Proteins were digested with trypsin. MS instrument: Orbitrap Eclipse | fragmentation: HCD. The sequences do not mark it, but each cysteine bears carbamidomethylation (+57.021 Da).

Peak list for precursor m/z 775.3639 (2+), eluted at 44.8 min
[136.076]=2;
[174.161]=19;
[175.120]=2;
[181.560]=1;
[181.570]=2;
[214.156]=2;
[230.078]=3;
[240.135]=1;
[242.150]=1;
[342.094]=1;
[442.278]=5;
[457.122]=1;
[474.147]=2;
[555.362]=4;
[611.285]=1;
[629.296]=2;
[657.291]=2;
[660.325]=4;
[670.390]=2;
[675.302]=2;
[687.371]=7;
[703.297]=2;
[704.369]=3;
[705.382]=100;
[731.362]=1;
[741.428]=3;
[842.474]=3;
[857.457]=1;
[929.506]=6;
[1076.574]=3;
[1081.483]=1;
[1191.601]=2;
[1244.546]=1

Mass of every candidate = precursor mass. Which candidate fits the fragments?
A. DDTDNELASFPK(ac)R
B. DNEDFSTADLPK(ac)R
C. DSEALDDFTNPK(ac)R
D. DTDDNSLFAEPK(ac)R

Option B.

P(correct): 0.99
Ions assigned: y1 175.120; b2 230.078; b3-NH3 342.094; y3 442.278; b4-NH3 457.122; b4 474.147; y4 555.362; y5 670.390; y6 741.428; y7 842.474; y8 929.506; y9 1076.574; y10 1191.601